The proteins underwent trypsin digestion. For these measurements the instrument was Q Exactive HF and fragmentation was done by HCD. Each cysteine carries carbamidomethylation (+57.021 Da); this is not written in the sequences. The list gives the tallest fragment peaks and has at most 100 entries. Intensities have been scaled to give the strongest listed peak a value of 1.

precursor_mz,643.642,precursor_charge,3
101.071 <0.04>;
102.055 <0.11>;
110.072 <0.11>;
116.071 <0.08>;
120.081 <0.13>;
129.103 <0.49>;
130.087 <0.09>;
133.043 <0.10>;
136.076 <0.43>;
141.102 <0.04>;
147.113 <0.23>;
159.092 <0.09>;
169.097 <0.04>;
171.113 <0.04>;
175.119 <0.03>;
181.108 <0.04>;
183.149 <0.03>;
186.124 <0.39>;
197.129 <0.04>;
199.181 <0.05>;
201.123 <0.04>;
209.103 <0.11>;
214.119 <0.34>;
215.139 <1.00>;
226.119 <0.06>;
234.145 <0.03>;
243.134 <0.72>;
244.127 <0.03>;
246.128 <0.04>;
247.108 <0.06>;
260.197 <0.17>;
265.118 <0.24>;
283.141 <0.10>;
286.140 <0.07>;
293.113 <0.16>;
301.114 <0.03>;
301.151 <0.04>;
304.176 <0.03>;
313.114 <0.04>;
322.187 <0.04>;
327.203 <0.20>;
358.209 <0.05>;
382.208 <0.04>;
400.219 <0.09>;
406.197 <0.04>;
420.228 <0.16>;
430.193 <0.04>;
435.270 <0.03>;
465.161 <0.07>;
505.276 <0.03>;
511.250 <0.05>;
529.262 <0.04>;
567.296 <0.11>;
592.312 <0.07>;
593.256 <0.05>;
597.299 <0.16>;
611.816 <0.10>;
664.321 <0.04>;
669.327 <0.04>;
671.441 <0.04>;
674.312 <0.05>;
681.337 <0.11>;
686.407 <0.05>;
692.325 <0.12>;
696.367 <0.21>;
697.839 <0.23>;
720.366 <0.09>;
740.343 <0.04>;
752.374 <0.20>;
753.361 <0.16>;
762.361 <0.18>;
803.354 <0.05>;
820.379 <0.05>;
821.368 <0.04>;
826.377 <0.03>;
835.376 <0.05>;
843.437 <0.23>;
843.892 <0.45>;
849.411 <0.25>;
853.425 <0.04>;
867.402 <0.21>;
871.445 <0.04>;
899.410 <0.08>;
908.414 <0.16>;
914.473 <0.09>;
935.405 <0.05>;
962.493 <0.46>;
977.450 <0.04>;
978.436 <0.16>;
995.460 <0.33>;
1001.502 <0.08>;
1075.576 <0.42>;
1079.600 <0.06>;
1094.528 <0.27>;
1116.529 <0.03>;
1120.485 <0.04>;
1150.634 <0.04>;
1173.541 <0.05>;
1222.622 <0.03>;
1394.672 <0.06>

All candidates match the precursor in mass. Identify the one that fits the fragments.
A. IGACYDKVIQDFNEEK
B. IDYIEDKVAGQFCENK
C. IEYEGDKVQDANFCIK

Candidate C.

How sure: 99%
Peak identities: a2 = 215.139, b2 = 243.134, y1-H2O = 129.103, y14++ = 843.892, imm(Y) = 136.076, y8 = 995.460, y9 = 1094.528, int(EY-CO) = 265.118, y12++ = 697.839, y1 = 147.113, y7 = 867.402, y6 = 752.374, y13++ = 762.361, y2 = 260.197, y13-H2O++ = 753.361, int(EY) = 293.113, y3 = 420.228, y8-NH3 = 978.436, y15++ = 908.414, imm(F) = 120.081, imm(E) = 102.055, y5 = 681.337, y4 = 567.296, imm(C(cam)) = 133.043, y10++ = 611.816, y1-NH3 = 130.087, int(GDKV) = 400.219, y15-H2O++ = 899.410, int(YEGD) = 465.161, y12 = 1394.672, b7 = 835.376, imm(Q) = 101.071, y8-H2O = 977.450, b3 = 406.197, int(GDK) = 301.151, y11++ = 669.327, int(EGDK) = 430.193, int(DAN) = 301.114, int(DK) = 244.127, y10 = 1222.622